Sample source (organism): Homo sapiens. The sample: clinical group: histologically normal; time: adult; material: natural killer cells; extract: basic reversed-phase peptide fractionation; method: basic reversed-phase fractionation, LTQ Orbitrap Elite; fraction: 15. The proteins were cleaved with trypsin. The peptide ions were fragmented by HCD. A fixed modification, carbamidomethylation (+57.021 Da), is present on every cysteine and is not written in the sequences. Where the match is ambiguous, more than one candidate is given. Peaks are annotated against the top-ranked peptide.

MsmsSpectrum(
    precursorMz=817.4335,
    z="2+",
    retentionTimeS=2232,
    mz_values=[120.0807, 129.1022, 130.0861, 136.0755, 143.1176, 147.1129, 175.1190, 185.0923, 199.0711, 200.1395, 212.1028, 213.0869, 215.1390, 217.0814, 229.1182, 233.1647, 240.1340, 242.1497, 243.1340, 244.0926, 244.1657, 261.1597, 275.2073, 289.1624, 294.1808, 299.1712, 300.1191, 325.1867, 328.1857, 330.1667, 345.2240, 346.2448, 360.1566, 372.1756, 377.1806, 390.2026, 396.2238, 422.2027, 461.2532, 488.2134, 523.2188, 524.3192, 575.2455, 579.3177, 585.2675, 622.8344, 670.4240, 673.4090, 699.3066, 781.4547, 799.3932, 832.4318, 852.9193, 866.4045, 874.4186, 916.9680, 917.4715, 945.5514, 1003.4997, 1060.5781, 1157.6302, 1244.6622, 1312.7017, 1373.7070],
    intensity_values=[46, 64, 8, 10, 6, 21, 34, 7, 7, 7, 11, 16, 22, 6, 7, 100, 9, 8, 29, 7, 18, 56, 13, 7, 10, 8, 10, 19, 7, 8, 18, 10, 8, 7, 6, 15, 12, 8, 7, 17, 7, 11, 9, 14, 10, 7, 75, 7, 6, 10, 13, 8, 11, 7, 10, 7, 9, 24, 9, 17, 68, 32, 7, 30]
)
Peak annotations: {"y1+": 147.1129, "y2+": 275.2073, "y3+": 346.2448, "y6+": 670.4240, "y8+": 945.5514, "y9+": 1060.5781, "y10+": 1157.6302, "y10++": 579.3177, "y11+": 1244.6622, "y11++": 622.8344, "y12+": 1373.7070, "b2+": 261.1597, "b3+": 390.2026, "y1-H2O+": 129.1022, "y1-NH3+": 130.0861, "y7-NH3+": 781.4547, "a2+": 233.1647, "int SP": 185.0923, "int ES-H2O": 199.0711, "int AK": 200.1395, "int PN": 212.1028, "int PD": 213.0869, "int LE-CO": 215.1390, "int ES": 217.0814, "int LE": 243.1340, "int NIA": 299.1712, "int SPD": 300.1191, "int PNI": 325.1867, "int LES": 330.1667, "int PDF": 360.1566, "int PNIA": 396.2238, "int PDFQ": 488.2134, "int PNIAK": 524.3192, "int PDFQP": 585.2675, "int PDFQPN": 699.3066, "imm(F)": 120.0807}
Top hit: FLESPDFQPNIAKK
Match confidence: confident
Lower-ranked matches: none found
Chemical formula: C76H116N18O22 | Monoisotopic mass: 1632.8512 Da | Explained intensity: 75% | Cleavages seen: 9 of 13 | Order not shown by the fragments: F1-L2, F7-Q8, P9-I11